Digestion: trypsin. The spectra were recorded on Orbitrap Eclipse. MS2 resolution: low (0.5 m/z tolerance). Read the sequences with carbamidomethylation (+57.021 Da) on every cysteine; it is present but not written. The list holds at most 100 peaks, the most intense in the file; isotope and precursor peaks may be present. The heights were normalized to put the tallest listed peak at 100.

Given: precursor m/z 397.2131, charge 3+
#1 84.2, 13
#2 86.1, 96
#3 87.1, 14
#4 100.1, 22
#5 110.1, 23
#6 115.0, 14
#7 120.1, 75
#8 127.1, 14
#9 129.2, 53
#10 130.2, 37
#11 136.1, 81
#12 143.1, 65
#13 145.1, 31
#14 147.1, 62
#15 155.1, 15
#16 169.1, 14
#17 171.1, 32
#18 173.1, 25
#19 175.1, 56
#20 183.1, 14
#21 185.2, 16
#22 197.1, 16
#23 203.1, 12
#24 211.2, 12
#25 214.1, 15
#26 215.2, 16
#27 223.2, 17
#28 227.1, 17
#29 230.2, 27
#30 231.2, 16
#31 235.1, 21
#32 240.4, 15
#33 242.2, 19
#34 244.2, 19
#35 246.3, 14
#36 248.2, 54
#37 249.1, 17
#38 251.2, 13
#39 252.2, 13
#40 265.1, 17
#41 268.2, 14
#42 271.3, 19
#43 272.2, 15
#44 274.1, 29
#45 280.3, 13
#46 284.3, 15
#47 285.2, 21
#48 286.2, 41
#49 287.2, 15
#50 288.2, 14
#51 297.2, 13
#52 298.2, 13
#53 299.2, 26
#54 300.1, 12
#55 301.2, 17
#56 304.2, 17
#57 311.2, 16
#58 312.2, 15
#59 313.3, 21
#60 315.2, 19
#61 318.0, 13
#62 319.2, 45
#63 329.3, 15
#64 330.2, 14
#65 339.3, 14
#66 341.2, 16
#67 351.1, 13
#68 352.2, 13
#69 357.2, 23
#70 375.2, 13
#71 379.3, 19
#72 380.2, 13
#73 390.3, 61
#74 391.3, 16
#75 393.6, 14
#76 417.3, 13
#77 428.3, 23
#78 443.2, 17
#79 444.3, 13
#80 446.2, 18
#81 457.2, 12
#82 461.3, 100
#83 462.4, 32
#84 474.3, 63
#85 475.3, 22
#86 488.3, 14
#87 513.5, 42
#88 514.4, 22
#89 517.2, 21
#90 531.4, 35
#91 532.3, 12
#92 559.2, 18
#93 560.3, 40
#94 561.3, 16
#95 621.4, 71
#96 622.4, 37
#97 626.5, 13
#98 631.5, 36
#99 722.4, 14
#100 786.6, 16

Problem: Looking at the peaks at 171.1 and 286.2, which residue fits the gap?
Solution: Gap of 115.1 observed, consistent with residue mass 115.0 for aspartate (D).

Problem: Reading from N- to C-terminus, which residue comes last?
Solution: K (lysine).

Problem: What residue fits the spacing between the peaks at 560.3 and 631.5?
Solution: The residue matching the gap of 71.2 is alanine (A), residue mass 71.0.

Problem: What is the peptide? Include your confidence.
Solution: LGDMAAAVAAATK
How sure: almost certain, 99%

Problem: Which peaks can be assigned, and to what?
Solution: 86.1 [Imm-L/I]; 129.2 [y1-18]; 143.1 [a2]; 147.1 [y1]; 171.1 [b2]; 230.2 [y2-18]; 248.2 [y2]; 268.2 [b3-18]; 280.3 [b6^2]; 286.2 [b3]; 301.2 [y3-18]; 319.2 [y3]; 390.3 [y4]; 391.3 [y4 M+1]; 417.3 [b4]; 443.2 [y5-18]; 461.3 [y5]; 462.4 [y5 M+1]; 488.3 [b5]; 513.5 [b12-18^2]; 559.2 [b6]; 560.3 [y6]; 561.3 [y6 M+1]; 631.5 [y7]

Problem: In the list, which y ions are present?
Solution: y1, y2, y3, y4, y5, y6 and y7.

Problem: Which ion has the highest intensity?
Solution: m/z 461.3 corresponds to y5, i.e. the last 5 residues (AAATK), charge 1+.

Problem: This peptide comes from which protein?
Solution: Microneme protein 21 (TGRH88_042550, A0A7J6K0L7), residues 323 to 335.